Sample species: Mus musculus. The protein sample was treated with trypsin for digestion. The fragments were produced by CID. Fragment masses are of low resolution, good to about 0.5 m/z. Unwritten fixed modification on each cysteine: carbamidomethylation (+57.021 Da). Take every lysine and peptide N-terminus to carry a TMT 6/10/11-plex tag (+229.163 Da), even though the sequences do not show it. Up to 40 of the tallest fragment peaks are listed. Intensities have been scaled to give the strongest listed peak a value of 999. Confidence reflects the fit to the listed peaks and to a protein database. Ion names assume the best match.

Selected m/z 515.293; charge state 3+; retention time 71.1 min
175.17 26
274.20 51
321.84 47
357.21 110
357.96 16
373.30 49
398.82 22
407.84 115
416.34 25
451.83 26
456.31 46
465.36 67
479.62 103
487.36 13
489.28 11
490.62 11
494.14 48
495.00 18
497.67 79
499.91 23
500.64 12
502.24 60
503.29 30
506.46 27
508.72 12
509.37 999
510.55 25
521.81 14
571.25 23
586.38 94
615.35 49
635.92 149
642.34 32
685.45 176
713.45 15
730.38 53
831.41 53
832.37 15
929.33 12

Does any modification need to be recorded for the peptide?
No modifications to list.

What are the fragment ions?
| m/z | ion |
|---|---|
| 175.17 | y1 +R |
| 274.20 | y2 +V |
| 373.30 | y3 +V |
| 502.24 | y4 +E |
| 615.35 | y5 +L |
| 730.38 | y6 +D |
| 831.41 | y7 +T |
| 416.34 | y7^2 |
| 451.83 | y8^2 +A |
| 571.25 | b5 |
| 642.34 | b6 +A |
| 357.21 | b7^2 +A |
| 407.84 | b8^2 +T |
| 465.36 | b9^2 +D |
| 586.38 | b11^2 +LE |
| 635.92 | b12^2 +V |
| 685.45 | b13^2 +V |
| 398.82 | b8-H2O^2 |
| 456.31 | b9-H2O^2 |
| 509.37 | prec-H2O^3 |
| 832.37 | y7 13C |

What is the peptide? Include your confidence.
AAAGAAATDLEVVR
P(correct): 99%

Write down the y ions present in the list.
y1, y2, y3, y4, y5, y6, y7 and y8.

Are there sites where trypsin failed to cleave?
Missed sites: 0.

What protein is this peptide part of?
GPI-anchor transamidase component PIGS (Pigs, Q6PD26), residues 2 to 15.

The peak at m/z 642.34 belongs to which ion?
The annotation at m/z 642.34 is b6, which stands for the first 6 residues (AAAGAA), charge 1+.